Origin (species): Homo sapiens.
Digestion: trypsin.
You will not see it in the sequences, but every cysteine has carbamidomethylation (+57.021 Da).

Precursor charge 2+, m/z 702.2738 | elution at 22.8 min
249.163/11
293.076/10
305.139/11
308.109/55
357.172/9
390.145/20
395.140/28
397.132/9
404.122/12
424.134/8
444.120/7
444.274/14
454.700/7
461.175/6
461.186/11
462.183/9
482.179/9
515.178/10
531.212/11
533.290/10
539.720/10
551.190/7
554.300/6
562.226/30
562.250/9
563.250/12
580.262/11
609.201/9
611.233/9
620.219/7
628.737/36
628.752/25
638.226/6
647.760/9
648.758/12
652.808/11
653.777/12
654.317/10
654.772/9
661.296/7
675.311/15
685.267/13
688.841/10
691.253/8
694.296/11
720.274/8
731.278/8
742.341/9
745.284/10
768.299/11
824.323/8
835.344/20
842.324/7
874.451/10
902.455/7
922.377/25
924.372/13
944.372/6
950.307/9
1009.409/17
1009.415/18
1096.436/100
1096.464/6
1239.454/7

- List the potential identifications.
  FCSSSCITAY(+79.97)K (confidence 99%)

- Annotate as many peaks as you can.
  - y2, 390.15
- y3, 461.18
- y4, 562.23
- y5, 675.31
- y6, 835.34
- y7, 922.38
- y8, 1009.41
- y9, 1096.44
- y10(2+), 628.74
- b2, 308.11
- b3, 395.14
- b4, 482.18
- b7, 842.32
- y9-18(2+), 539.72
- y10-17, 1239.45
- y10-17(2+), 620.22
- b5-18, 551.19
- b7-18, 824.32

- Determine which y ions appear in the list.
  y2, y3, y4, y5, y6, y7, y8, y9 and y10.

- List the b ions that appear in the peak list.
  b2, b3, b4 and b7.